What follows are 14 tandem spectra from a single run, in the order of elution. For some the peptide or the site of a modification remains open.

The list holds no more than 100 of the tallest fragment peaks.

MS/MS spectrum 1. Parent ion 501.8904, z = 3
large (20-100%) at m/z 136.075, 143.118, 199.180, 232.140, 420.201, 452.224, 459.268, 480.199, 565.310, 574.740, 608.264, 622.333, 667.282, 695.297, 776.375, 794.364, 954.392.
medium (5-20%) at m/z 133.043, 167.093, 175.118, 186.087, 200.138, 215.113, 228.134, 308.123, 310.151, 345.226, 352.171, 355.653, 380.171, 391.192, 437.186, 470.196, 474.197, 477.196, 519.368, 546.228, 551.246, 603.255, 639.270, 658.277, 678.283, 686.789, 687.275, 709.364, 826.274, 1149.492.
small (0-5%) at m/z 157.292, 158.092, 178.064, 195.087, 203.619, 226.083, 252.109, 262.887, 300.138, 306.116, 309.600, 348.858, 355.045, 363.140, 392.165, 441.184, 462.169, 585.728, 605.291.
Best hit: [+57.0215]-IGQGHC[+57.0215]VSGMGMGR
Confidence: likely
Competing matches: IGQGH[+57.0215]C[+57.0215]VSGMGMGR (unlikely)
Peak assignments (best match): 133.043 = immonium C(cam), 143.118 = a1, 158.092 = y1-NH3, 167.093 = internal GH-CO, 175.118 = y1, 186.087 = internal GQ, 195.087 = internal GH, 200.138 = a2, 215.113 = y2-NH3, 228.134 = b2, 232.140 = y2, 355.653 = b6^2, 420.201 = y4, 546.228 = y10^2, 551.246 = y5, 574.740 = y11^2, 608.264 = y6, 658.277 = y13-H2O^2, 667.282 = y13^2, 695.297 = y7, 794.364 = y8, 954.392 = y9

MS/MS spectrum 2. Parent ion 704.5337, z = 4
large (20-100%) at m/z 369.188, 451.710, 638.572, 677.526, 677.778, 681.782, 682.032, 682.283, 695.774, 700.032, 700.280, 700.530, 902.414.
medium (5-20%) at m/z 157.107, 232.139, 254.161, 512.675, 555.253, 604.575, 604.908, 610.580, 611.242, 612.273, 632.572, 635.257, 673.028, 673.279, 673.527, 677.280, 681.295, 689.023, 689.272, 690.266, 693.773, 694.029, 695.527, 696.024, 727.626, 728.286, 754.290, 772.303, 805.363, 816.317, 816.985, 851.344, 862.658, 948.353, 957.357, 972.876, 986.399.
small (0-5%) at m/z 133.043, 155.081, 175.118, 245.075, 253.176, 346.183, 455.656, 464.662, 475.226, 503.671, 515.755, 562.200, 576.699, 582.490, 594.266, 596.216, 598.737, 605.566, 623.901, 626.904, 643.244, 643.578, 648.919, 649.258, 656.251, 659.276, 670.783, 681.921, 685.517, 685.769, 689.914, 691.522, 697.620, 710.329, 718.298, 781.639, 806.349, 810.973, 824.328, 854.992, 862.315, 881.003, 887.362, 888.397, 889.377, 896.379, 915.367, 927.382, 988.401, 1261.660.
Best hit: RPDGEGC[+57.0215]VDENEC[+57.0215]QTKPGIC[+57.0215]ENGR, carrying a calcium ion in place of two protons (+37.947 Da) at an undetermined site
Confidence: probable
From protein: Fibrillin-1 (FBN1, P35555)
Peak assignments: 133.043 = immonium C(cam), 155.081 = internal PG, 157.107 = y1-H2O, 175.118 = y1, 232.139 = y2, 254.161 = b2, 346.183 = y3, 369.188 = b3, 451.710 = y8^2, 475.226 = y4, 515.755 = y9^2, 555.253 = b5, 594.266 = b6-H2O, 610.580 = y15^3, 612.273 = b6, 635.257 = y5, 638.572 = b16^3, 648.919 = y16^3, 649.258 = y16^3 iso1, 700.032 = precursor-H2O^4, 700.280 = precursor-NH3^4, 700.530 = precursor-NH3^4 iso1, 710.329 = y12^2, 727.626 = b19^3, 754.290 = y19^3, 772.303 = b7, 805.363 = y7, 816.317 = y21^3, 881.003 = b23^3, 902.414 = y8, 915.367 = y15^2, 948.353 = b16-H2O^2, 957.357 = b16^2, 972.876 = y16^2, 986.399 = b9

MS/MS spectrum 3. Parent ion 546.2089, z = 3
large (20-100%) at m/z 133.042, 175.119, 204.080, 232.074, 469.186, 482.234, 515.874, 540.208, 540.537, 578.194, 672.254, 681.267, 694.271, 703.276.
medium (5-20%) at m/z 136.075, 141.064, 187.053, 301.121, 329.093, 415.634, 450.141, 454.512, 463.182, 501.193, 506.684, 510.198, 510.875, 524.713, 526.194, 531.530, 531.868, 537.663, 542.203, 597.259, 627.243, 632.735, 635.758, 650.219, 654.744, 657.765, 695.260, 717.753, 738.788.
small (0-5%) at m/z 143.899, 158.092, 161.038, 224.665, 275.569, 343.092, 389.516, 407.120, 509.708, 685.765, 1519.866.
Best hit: C[+57.0215]APGTC[+57.0215]QNLDGSYR with a calcium ion in place of two protons (+37.947 Da) (unlocalised)
Confidence: possible
Peak assignments: 133.042 = a1, 136.075 = immonium Y, 158.092 = y1-NH3, 175.119 = y1, 204.080 = a2, 232.074 = b2, 469.186 = b5-H2O, 482.234 = y4, 540.208 = precursor-H2O^3, 540.537 = precursor-NH3^3, 654.744 = y11^2, 694.271 = y12-H2O^2, 703.276 = y12^2, 738.788 = y13^2

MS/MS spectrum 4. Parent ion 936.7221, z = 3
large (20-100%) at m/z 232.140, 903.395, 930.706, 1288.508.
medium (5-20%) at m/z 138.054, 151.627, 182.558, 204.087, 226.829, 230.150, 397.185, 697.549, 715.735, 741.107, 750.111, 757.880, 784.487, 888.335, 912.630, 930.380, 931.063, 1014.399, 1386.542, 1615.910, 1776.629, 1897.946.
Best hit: none found

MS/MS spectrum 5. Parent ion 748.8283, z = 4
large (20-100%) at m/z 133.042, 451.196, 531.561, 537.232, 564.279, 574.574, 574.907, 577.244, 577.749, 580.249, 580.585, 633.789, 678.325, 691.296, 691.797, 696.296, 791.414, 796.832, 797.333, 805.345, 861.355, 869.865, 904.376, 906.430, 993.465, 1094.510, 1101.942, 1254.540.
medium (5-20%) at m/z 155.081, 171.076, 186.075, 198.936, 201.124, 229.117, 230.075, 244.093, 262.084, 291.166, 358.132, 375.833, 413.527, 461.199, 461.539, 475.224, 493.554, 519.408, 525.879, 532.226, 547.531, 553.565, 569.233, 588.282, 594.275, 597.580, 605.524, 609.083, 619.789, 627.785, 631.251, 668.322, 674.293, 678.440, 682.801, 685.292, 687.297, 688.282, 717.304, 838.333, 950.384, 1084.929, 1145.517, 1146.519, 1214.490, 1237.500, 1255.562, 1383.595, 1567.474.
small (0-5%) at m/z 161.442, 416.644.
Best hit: PGFTQHHTSC[+57.0215]IDNNEC[+57.0215]TSDINLC[+57.0215]GSK
Confidence: probable
From protein: Fibrillin-1 (FBN1, P35555)
Peptide ends: one end was not made by the enzyme
Peak assignments: 133.042 = immonium C(cam), 155.081 = b2, 201.124 = internal ID-CO, 229.117 = internal ID, 230.075 = internal DN, 244.093 = internal NE, 262.084 = internal C[+57.0215]T, 291.166 = y3, 451.196 = y4, 461.199 = b12^3, 537.232 = b14^3, 564.279 = y5, 577.244 = b10^2, 577.749 = b10^2 iso1, 580.249 = b15^3, 580.585 = b15^3 iso1, 627.785 = y11^2, 633.789 = b11^2, 668.322 = b6, 678.325 = y6, 682.801 = b12-NH3^2, 691.296 = b12^2, 691.797 = b12^2 iso1, 696.296 = b18^3, 791.414 = y7, 796.832 = b14-NH3^2, 797.333 = y14-H2O^2, 805.345 = b14^2, 861.355 = b15-NH3^2, 869.865 = b15^2, 906.430 = b8, 993.465 = b9, 1094.510 = y10, 1237.500 = y11-NH3, 1254.540 = y11, 1383.595 = y12

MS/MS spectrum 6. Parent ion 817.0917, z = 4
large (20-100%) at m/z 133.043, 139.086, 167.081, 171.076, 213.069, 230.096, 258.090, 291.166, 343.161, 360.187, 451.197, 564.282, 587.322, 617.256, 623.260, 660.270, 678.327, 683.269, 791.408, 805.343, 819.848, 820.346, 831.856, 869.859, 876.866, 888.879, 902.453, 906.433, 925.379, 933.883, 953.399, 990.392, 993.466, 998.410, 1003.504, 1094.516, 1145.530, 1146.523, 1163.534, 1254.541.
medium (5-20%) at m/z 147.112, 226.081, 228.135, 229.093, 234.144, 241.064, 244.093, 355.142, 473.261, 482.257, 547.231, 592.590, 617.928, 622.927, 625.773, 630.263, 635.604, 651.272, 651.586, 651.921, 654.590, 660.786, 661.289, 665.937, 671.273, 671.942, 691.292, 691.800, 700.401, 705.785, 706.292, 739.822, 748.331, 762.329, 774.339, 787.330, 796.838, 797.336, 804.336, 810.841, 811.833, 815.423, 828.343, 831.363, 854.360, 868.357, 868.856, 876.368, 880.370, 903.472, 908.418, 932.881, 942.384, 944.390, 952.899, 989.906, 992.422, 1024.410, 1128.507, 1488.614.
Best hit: no reliable match

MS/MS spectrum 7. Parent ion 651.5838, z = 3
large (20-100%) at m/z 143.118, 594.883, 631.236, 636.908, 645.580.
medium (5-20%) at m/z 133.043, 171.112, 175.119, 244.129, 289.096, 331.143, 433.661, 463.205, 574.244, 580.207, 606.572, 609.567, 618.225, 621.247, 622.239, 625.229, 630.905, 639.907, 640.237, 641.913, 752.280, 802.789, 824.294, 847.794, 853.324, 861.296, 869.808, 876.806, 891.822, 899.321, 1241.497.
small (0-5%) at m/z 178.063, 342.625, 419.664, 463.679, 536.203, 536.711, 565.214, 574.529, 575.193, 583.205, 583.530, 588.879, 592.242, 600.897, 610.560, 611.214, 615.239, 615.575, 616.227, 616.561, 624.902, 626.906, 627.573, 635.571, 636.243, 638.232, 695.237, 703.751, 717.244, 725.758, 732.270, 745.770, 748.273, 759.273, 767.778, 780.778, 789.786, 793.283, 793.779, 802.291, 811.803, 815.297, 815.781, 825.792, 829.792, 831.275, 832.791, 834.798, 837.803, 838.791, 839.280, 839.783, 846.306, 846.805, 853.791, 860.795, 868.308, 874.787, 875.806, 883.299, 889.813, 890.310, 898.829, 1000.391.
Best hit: unassigned

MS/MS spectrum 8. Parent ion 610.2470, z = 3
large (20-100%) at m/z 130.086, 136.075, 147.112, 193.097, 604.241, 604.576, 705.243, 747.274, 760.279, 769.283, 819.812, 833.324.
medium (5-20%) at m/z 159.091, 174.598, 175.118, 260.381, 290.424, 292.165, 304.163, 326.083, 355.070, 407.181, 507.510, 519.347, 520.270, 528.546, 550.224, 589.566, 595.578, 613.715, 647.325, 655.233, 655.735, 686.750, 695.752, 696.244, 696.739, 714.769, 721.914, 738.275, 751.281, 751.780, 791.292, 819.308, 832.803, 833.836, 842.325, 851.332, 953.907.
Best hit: YKFENWGAC[+57.0215]DGGTGTK + a calcium ion in place of two protons (+37.947 Da) (site open)
Confidence: unlikely
Peak assignments: 130.086 = y1-NH3, 136.075 = immonium Y, 147.112 = y1, 159.091 = immonium W, 292.165 = b2, 520.270 = y6, 604.241 = precursor-H2O^3, 604.576 = precursor-NH3^3, 655.233 = b10^2, 655.735 = b10^2 iso1, 686.750 = y13-H2O^2, 695.752 = y13^2, 760.279 = y14-H2O^2, 769.283 = y14^2, 791.292 = b14^2, 832.803 = b15-H2O^2, 833.324 = y15^2

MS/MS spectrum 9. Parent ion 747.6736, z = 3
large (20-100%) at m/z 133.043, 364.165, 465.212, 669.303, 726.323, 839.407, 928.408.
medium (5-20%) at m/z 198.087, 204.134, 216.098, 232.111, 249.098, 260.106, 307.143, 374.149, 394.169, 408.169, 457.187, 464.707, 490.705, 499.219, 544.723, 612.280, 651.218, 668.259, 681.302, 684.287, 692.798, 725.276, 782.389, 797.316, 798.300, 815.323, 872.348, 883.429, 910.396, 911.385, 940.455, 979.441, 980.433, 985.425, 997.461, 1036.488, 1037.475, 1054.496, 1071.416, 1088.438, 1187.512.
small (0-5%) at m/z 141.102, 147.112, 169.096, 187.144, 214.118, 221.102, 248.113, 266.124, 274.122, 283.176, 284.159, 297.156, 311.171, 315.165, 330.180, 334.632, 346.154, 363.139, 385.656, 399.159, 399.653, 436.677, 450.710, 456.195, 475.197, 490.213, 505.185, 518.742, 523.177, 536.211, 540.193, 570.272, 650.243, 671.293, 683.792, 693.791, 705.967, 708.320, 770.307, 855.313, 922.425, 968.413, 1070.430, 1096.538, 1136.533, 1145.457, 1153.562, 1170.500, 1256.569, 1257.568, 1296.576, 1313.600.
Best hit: none found

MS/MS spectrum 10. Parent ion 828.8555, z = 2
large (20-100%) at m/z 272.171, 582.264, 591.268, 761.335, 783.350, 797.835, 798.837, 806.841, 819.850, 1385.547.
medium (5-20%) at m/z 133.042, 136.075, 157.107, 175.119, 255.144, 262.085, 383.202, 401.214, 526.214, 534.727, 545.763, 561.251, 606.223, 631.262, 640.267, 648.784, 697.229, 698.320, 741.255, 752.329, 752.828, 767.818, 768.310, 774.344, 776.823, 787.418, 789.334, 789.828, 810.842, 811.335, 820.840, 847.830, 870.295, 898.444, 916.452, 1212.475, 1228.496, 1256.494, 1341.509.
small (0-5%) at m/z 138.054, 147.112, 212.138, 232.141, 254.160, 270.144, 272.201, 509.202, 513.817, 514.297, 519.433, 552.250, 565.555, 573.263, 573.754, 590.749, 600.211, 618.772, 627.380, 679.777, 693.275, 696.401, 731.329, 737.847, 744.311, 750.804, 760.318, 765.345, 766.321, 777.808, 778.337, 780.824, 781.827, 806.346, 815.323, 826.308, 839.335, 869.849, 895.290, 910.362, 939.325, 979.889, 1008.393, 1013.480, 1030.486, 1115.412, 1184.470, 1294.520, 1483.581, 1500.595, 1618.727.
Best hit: TC[+57.0215]VDINEC[+57.0215]LLEPR + a calcium ion in place of two protons (+37.947 Da) (site open)
Confidence: probable
From protein: Fibrillin-1 (FBN1, P35555)
Peak assignments: 133.042 = immonium C(cam), 157.107 = y1-H2O, 175.119 = y1, 254.160 = y2-H2O, 255.144 = y2-NH3, 262.085 = b2, 272.171 = y2, 383.202 = y3-H2O, 401.214 = y3, 514.297 = y4, 627.380 = y5, 640.267 = y10-NH3^2, 648.784 = y10^2, 698.320 = y11^2, 741.255 = b6, 778.337 = y12^2, 787.418 = y6, 819.850 = precursor-H2O^2, 870.295 = b7, 898.444 = y7-H2O, 916.452 = y7, 1013.480 = y8-NH3, 1030.486 = y8, 1228.496 = a10, 1256.494 = b10, 1385.547 = b11

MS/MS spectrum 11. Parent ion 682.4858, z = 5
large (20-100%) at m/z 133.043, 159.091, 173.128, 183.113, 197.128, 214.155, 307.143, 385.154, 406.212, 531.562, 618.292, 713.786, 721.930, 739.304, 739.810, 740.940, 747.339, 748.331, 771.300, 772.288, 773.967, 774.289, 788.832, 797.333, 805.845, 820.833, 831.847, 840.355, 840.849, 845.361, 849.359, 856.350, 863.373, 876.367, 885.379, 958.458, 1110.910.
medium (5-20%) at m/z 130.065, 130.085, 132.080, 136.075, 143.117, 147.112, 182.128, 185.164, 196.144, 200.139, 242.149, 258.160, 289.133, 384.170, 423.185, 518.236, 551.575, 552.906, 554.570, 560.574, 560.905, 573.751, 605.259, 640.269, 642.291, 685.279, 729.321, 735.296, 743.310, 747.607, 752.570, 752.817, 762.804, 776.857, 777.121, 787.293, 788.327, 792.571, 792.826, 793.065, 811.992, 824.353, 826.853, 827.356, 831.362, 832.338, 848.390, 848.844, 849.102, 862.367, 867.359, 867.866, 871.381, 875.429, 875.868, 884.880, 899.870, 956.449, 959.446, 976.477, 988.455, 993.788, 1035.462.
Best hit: QIC[+57.0215]PYGSGIIVGPDDSAVDM[+15.9949]DEC[+57.0215]KEPDVC[+57.0215]K with a calcium ion in place of two protons (+37.947 Da) (unlocalised)
Confidence: probable
From protein: Fibrillin-1 (FBN1, P35555)
Peak assignments: 130.085 = y1-NH3, 133.043 = immonium C(cam), 136.075 = immonium Y, 147.112 = y1, 214.155 = a2, 242.149 = b2, 289.133 = y2-H2O, 307.143 = y2, 384.170 = b3-H2O, 385.154 = b3-NH3, 406.212 = y3, 518.236 = y8^2, 573.751 = y9-H2O^2, 618.292 = y5, 640.269 = y10^2, 713.786 = y11^2, 721.930 = y18^3, 729.321 = y6-H2O, 739.304 = y12-CH4SO^2, 739.810 = y12-CH4SO^2 iso1, 740.940 = y19^3, 747.339 = y6, 771.300 = y12^2, 773.967 = y20^3, 788.832 = y13-CH4SO^2, 820.833 = y13^2, 824.353 = y14-CH4SO^2, 845.361 = b8-H2O, 849.359 = y22^3, 856.350 = y14^2, 863.373 = b8, 867.866 = y15-CH4SO^2, 875.429 = y7, 899.870 = y15^2, 1035.462 = y8, 1110.910 = y19^2

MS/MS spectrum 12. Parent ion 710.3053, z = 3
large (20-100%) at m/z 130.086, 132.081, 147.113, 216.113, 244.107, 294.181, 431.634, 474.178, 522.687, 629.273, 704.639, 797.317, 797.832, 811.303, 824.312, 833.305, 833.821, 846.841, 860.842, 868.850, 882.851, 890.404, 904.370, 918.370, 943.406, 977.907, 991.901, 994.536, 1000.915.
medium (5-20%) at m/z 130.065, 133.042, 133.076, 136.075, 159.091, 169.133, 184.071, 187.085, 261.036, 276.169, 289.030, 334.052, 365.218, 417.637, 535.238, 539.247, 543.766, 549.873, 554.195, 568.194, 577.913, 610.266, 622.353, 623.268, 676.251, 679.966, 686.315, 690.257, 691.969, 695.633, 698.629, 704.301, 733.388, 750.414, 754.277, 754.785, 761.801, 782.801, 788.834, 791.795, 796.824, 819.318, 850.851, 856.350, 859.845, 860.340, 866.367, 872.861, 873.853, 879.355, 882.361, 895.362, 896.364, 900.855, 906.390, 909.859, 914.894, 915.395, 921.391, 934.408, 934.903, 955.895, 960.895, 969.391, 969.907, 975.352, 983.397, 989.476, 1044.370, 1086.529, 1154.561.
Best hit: GWGPHC[+57.0215]EIC[+57.0215]PFQGTVAFK with a calcium ion in place of two protons (+37.947 Da) (unlocalised)
Confidence: probable
From protein: Fibrillin-1 (FBN1, P35555)
Peak assignments: 130.086 = y1-NH3, 133.042 = immonium C(cam), 147.113 = y1, 159.091 = immonium W, 216.113 = a2, 244.107 = b2, 276.169 = y2-H2O, 294.181 = y2, 365.218 = y3, 431.634 = b7^2, 535.238 = b5, 568.194 = b9^2, 610.266 = y15^3, 622.353 = y6, 629.273 = y16^3, 690.257 = b11^2, 704.301 = precursor-H2O^3, 704.639 = precursor-NH3^3, 733.388 = y7-NH3, 750.414 = y7, 754.277 = b12^2, 754.785 = b12^2 iso1, 782.801 = b13^2, 788.834 = y13-H2O^2, 797.832 = y13^2, 824.312 = b14-H2O^2, 833.305 = b14^2, 866.367 = y14^2, 873.853 = b15-H2O^2, 882.851 = b15^2, 906.390 = y15-NH3^2, 909.859 = b16-NH3^2, 914.894 = y15^2, 915.395 = y15^2 iso1, 918.370 = b16^2, 934.408 = y16-H2O^2, 934.903 = y16-NH3^2, 943.406 = y16^2, 975.352 = b8, 983.397 = b17-NH3^2, 991.901 = b17^2, 994.536 = y9, 1154.561 = y10

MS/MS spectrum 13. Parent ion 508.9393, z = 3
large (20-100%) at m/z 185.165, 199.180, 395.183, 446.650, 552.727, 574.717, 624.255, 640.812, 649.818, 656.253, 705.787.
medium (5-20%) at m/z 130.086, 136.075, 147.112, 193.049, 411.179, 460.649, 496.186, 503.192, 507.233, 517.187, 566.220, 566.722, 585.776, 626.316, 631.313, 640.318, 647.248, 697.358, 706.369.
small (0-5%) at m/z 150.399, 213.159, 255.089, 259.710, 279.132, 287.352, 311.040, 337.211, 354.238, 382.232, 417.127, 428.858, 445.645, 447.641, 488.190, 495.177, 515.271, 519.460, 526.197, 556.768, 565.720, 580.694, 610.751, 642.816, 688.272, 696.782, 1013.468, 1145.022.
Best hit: no peptide assigned

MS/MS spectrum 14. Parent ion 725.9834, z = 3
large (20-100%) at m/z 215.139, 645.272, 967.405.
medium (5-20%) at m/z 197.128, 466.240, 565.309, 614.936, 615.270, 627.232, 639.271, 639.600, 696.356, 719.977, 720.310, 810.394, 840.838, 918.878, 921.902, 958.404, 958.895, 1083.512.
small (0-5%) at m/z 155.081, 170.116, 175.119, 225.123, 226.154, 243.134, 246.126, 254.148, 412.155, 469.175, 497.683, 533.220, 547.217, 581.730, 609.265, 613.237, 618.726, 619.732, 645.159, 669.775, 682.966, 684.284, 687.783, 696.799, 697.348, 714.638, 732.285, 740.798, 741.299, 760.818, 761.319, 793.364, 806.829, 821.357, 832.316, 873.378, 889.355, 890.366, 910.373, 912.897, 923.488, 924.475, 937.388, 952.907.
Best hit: EIPGVC[+57.0215]ENGVC[+57.0215]INMVGSFR, carrying a calcium ion in place of two protons (+37.947 Da) at an undetermined site
Confidence: probable
From protein: Fibrillin-1 (FBN1, P35555)
Peak assignments: 155.081 = internal PG, 175.119 = y1, 215.139 = a2, 225.123 = b2-H2O, 243.134 = b2, 254.148 = internal PGV, 466.240 = y4, 565.309 = y5, 645.272 = y17^3, 682.966 = y18^3, 696.356 = y6, 719.977 = precursor-H2O^3, 720.310 = precursor-NH3^3, 760.818 = y13^2, 761.319 = y13^2 iso1, 793.364 = y7-NH3, 810.394 = y7, 832.316 = y14-NH3^2, 840.838 = y14^2, 890.366 = y15^2, 910.373 = y16-NH3^2, 918.878 = y16^2, 923.488 = y8, 958.404 = y17-H2O^2, 958.895 = y17-NH3^2, 967.405 = y17^2, 1083.512 = y9

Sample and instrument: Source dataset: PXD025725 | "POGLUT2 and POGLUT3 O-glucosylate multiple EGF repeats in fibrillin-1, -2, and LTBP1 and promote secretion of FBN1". Origin (species): Homo sapiens. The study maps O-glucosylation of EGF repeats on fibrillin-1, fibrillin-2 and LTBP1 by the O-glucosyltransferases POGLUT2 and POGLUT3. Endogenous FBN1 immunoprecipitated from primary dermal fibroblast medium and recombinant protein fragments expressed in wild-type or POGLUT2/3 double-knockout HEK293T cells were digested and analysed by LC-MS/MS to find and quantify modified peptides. Sample conditions: strain: HEK293T; material: recombinant protein purified from conditioned medium; genotype: POGLUT2 and POGLUT3 double knockout; protein: FBN1 C-terminal fragment. Digested with trypsin. Mass spectrometer: Q Exactive. Fragmentation method: HCD.